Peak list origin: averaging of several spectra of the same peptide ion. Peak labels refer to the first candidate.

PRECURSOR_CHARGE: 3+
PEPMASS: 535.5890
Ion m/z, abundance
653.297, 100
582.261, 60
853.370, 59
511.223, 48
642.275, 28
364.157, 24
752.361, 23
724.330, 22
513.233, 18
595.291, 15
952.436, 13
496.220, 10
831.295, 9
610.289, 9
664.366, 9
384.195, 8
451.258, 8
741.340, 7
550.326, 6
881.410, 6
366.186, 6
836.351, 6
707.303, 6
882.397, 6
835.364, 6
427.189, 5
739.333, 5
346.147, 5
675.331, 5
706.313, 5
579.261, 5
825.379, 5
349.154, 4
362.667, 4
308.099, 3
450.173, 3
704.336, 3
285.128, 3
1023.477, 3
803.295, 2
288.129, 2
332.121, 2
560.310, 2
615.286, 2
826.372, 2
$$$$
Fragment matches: 364.157 y3 | 511.223 y4 | 582.261 y5 | 653.297 y6 | 752.361 y7 | 881.410 y8 | 349.154 b3 | 496.220 b4 | 595.291 b5 | 724.330 b6 | 362.667 b6++ | 853.370 b7 | 427.189 b7++ | 952.436 b8 | 1023.477 b9 | 346.147 y3-H2O | 706.313 b6-H2O | 707.303 b6-NH3 | 835.364 b7-H2O | 836.351 b7-NH3 | 825.379 a7 | 285.128 HF internal | 308.099 FC(cam) internal | 384.195 HFV internal | 450.173 AAFC(cam) internal | 513.233 HFVE internal | 610.289 PHFVE internal | 739.333 PHFVEE internal | 826.372 a7 M+1
Peptide call: NPHFVEEVAAFC(cam)GK (prob. 0.99)
PTMs: carbamidomethylation on C12
Calculated monoisotopic mass: 1603.7453 Da
Residues whose order the peaks leave open: N1-H3, C12-K14

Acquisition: Species sampled: Zea mays. Ions fragmented via CID.